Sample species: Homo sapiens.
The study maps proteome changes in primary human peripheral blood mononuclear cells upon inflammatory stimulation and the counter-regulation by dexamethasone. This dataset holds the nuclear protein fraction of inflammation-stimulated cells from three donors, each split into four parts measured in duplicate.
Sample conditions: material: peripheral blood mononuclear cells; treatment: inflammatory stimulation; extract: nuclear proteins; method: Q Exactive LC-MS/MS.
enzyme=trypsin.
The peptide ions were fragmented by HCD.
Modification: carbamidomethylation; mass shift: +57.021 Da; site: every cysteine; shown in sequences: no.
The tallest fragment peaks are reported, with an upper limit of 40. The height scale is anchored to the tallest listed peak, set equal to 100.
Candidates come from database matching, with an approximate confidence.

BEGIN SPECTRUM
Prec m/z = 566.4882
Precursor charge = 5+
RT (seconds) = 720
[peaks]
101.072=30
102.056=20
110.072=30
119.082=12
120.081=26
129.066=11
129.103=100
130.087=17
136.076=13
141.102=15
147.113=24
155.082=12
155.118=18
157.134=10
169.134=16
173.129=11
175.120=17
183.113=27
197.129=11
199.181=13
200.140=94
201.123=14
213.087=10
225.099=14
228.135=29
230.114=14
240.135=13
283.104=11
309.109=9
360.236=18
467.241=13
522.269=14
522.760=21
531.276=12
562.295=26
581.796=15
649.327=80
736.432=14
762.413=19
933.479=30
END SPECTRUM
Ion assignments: y1 = 147.113, y3 = 360.236, y5 = 562.295, y6 = 649.327, y7 = 762.413, y9 = 933.479, y9++ = 467.241, y10++ = 531.276, y11++ = 581.796, b2 = 228.135, y1-H2O = 129.103, y1-NH3 = 130.087, y10-H2O++ = 522.269, y10-NH3++ = 522.760, a2 = 200.140, int(PV-CO) = 169.134, int(IS-CO) = 173.129, int(IS-H2O) = 183.113, int(PV) = 197.129, int(IS) = 201.123, int(DP) = 213.087, int(TQ) = 230.114, Q immonium = 101.072, E immonium = 102.056
Best candidate: NIDPVKNKEINSDQATQGNISSDRGK
Estimated probability: 0.90
Modified residues: none | Molecular formula: C115H194N38O45 | Theoretical neutral mass: 2827.4060 Da | Intensity explained: 74% | Protein match: Sister chromatid cohesion protein PDS5 homolog A (PDS5A, Q29RF7) | Position in protein: 1212-1237 | Organism: Homo sapiens | Neutral mass: 2827.405 Da | Residues whose order the peaks leave open: N1-I2, D3-A15, G18-N19, S22-D23, R24-G25